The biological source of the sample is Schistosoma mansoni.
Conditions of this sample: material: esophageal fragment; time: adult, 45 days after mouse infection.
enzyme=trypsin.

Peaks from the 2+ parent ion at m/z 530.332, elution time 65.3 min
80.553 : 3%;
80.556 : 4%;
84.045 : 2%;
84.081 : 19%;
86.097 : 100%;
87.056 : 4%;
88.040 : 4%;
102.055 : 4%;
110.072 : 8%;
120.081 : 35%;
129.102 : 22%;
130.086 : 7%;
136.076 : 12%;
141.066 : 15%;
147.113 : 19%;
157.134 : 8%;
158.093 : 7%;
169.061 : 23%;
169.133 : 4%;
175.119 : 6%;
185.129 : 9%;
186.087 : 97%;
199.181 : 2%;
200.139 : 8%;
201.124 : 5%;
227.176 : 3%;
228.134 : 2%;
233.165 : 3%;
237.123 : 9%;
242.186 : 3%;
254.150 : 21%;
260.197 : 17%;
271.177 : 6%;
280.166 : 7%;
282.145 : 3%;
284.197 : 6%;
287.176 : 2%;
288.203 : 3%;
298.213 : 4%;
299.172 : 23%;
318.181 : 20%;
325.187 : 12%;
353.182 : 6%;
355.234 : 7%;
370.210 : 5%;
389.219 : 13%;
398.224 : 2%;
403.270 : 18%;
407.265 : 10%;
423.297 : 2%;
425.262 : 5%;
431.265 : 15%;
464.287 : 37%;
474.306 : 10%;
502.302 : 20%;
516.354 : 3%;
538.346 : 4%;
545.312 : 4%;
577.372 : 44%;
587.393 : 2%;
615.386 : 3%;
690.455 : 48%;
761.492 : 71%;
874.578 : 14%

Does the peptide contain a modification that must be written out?
No, there is none to report.

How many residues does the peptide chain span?
10 amino acid residues.

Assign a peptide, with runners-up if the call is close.
ANIAILGFIK
Conf.: very strong

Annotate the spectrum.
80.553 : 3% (?);
80.556 : 4% (?);
84.045 : 2% (?);
84.081 : 19% (K-NH3 immonium);
86.097 : 100% (L/I immonium);
87.056 : 4% (N immonium);
88.040 : 4% (?);
102.055 : 4% (?);
110.072 : 8% (?);
120.081 : 35% (F immonium);
129.102 : 22% (y1-H2O);
130.086 : 7% (y1-NH3);
136.076 : 12% (?);
141.066 : 15% (?);
147.113 : 19% (y1);
157.134 : 8% (IA-CO internal);
158.093 : 7% (a2);
169.061 : 23% (b2-NH3);
169.133 : 4% (?);
175.119 : 6% (?);
185.129 : 9% (IA internal);
186.087 : 97% (b2);
199.181 : 2% (IL-CO internal);
200.139 : 8% (NI-CO internal);
201.124 : 5% (?);
227.176 : 3% (IL internal);
228.134 : 2% (NI internal);
233.165 : 3% (?);
237.123 : 9% (?);
242.186 : 3% (y2-H2O);
254.150 : 21% (?);
260.197 : 17% (y2);
271.177 : 6% (a3);
280.166 : 7% (?);
282.145 : 3% (b3-NH3);
284.197 : 6% (ILG internal);
287.176 : 2% (?);
288.203 : 3% (?);
298.213 : 4% (IAI internal);
299.172 : 23% (b3);
318.181 : 20% (LGF internal);
325.187 : 12% (?);
353.182 : 6% (b4-NH3);
355.234 : 7% (AILG internal);
370.210 : 5% (b4);
389.219 : 13% (?);
398.224 : 2% (?);
403.270 : 18% (?);
407.265 : 10% (y3);
423.297 : 2% (?);
425.262 : 5% (?);
431.265 : 15% (ILGF internal);
464.287 : 37% (y4);
474.306 : 10% (?);
502.302 : 20% (?);
516.354 : 3% (?);
538.346 : 4% (?);
545.312 : 4% (?);
577.372 : 44% (y5);
587.393 : 2% (?);
615.386 : 3% (?);
690.455 : 48% (y6);
761.492 : 71% (y7);
874.578 : 14% (y8)